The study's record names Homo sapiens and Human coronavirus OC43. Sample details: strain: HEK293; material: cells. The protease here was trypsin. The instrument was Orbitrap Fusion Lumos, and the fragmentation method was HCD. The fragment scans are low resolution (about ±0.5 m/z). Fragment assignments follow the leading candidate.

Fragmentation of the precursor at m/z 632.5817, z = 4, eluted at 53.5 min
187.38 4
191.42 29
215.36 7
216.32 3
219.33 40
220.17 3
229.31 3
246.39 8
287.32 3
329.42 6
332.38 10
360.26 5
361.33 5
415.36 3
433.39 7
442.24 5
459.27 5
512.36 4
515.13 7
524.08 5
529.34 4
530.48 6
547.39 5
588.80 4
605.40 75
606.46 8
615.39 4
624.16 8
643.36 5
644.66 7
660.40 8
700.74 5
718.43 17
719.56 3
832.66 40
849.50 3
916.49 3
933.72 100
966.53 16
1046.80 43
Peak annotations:
ion	m/z
b3	329.42
y3	332.38
y4-H2O	415.36
y4	433.39
b5-H2O	529.34
b5	547.39
What it could be:
1) TVQAFMEGSASEVLKEWTVTGKK picked at isotope +1	0.25
Precursor neutral mass: 2526.298 Da (M+1 peak)